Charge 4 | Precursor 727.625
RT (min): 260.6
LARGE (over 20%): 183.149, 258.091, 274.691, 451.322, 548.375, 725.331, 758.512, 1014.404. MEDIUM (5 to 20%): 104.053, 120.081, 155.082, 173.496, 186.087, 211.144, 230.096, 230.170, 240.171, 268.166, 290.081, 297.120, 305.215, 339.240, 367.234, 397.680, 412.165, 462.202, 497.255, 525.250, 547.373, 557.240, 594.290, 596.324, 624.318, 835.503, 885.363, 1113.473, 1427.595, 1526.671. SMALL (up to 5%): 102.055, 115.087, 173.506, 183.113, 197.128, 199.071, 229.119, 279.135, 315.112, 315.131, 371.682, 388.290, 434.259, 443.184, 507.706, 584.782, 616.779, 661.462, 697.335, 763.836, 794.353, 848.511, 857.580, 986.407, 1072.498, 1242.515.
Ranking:
#1 [+304.2071]-EC[+57.0215]MC[+57.0215]EVEGQVPC[+57.0215]PGLVPLPK[+304.2071]: 0.99
Chemical formula: C113[13C]14H209N27[15N]4O37S4; Theoretical neutral mass: 2906.4660 Da; Matched intensity: 79%; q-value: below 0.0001; Source protein: Small ribosomal subunit protein mS25 (Mrps25, Q9D125); Protein positions: 138-157; Organism: Mus musculus; Observed mass: 2906.471 Da; Stretches of unproven order: G8-Q9, P11-L15
Fragment annotation:
102.055  Imm-E
104.053  Imm-M
155.082  int(PG)
183.149  int(PL-CO)
186.087  int(GQ)
197.128  int(VP)
211.144  int(PL)
229.119  int(EV)
230.096  int(PC[+57.0215]-CO)
258.091  int(PC[+57.0215])
268.166  int(PGL)
274.691  y_2++
290.081  int(C[+57.0215]E)
297.120  int(EGQ-H2O)
305.215  cleaved tag
315.112  int(C[+57.0215]PG)
315.131  int(EGQ)
367.234  int(PGLV)
412.165  int(PC[+57.0215]PG)
434.259  b_1
451.322  y_1
525.250  int(PC[+57.0215]PGL)
548.375  y_2
594.290  b_2
624.318  int(PC[+57.0215]PGLV)
661.462  y_3
697.335  a_3
725.331  b_3
758.512  y_4
857.580  y_5
885.363  b_4
986.407  a_5
1014.404  b_5
1113.473  b_6
1242.515  b_7
1427.595  b_9
1526.671  b_10

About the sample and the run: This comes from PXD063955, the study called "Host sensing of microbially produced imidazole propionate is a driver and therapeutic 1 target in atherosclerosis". Organism: Mus musculus. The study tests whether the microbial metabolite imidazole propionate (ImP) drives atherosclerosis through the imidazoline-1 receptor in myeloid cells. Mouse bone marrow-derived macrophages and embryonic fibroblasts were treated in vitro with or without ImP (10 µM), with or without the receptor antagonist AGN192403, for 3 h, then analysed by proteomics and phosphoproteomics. The digest was prepared with trypsin. The spectra come from Orbitrap Fusion, and fragmentation was by HCD.